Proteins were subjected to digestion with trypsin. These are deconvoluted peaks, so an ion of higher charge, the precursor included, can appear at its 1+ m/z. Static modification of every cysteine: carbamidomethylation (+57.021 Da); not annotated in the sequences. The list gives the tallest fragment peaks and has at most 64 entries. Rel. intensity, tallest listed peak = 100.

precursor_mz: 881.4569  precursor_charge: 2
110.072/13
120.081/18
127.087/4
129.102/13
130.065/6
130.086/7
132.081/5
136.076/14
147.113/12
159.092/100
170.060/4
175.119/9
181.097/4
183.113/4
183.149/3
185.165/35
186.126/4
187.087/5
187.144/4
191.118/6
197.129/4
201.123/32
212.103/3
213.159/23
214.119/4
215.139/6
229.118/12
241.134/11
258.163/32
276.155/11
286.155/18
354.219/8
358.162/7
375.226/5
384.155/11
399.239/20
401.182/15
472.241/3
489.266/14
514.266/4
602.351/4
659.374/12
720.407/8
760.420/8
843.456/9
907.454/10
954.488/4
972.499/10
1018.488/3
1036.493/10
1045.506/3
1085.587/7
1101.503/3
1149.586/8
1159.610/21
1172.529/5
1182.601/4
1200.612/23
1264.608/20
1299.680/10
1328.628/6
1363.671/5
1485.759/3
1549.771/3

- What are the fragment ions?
  147.113 y1 +K, 276.155 y2 +E, 375.226 y3 +V, 489.266 y4 +N, 602.351 y5 +L, 659.374 y6 +G, 760.420 y7 +T, 907.454 y8 +M[+15.9949], 1036.493 y9 +E, 1149.586 y10 +L, 1264.608 y11 +D, 1363.671 y12 +V, 1549.771 y13 +W, 213.159 b2 +IV, 399.239 b3 +W, 129.102 y1-H2O, 130.086 y1-NH3, 472.241 y4-NH3, 843.456 y8-CH4SO, 972.499 y9-CH4SO, 1018.488 y9-H2O, 1085.587 y10-CH4SO, 1200.612 y11-CH4SO, 1299.680 y12-CH4SO, 1485.759 y13-CH4SO, 185.165 a2, 201.123 int(DL-CO), 214.119 int(NV), 229.118 int(DL), 286.155 int(VW), 358.162 int(DLE), 401.182 int(WVD), 514.266 int(WVDL), 159.092 immonium W

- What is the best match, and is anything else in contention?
  IVWVDLEM[+15.9949]TGLNVEK
Estimated confidence: 0.99
Not ruled out: n/a

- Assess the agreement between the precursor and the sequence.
  m/z (calc) = 881.4582; error = -1.5 ppm.

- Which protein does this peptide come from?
  Probable oligoribonuclease (LOC118276273, A0A2H1VBG2, Spodoptera frugiperda), residues 41 to 55.